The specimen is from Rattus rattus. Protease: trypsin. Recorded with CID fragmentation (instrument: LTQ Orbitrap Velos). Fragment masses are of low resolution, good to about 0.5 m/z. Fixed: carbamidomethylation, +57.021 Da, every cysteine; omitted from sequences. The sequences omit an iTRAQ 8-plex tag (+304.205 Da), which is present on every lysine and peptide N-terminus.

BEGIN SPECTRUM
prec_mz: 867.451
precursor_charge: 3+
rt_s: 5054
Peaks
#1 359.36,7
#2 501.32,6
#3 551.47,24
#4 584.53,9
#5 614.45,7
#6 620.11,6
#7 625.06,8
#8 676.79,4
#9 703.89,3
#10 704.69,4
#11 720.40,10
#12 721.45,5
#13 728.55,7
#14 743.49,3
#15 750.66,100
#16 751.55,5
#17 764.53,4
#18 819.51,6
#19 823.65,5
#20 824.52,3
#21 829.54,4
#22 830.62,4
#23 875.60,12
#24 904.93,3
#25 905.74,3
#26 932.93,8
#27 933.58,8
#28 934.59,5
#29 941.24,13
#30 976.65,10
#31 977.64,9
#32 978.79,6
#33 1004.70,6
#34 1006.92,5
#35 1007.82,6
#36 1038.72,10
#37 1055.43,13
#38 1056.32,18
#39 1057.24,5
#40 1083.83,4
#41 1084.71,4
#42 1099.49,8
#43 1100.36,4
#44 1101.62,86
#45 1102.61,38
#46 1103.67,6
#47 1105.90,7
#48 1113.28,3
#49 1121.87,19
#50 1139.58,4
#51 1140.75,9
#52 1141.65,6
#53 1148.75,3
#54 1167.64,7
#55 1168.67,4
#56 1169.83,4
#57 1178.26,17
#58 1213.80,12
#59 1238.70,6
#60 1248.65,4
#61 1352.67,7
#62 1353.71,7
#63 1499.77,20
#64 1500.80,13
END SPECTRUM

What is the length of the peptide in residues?
20 residues in total.

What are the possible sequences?
PVLNFYEANFPANVM(ox)DVIAR
Conf.: very strong

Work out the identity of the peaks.
y3+	359.36
b2+	501.32
y10++	551.47
b7++	584.53
b3+	614.45
y11++	625.06
y6+	720.40
y6+ M+1	721.45
b4+	728.55
b10++	750.66
y7+	819.51
b5+	875.60
y8+	933.58
y8+ M+1	934.59
b14++	941.24
y9+	1004.70
b6+	1038.72
y10+	1101.62
y10+ M+1	1102.61
b17++	1121.87
b7+	1167.64
b7+ M+1	1168.67
b18++	1178.26
b19++	1213.80
b8+	1238.70
y11+	1248.65
b9+	1352.67
b9+ M+1	1353.71
b10+	1499.77
b10+ M+1	1500.80

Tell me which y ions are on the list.
y3, y6, y7, y8, y9, y10 and y11.

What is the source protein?
Probable ATP-dependent RNA helicase DDX5 (Ddx5, A0A8I6G4Y3, Rattus norvegicus), residues 94 to 113.

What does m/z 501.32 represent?
The ion b2+ gives the peak at m/z 501.32; it corresponds to the first 2 residues (PV), charge 1+.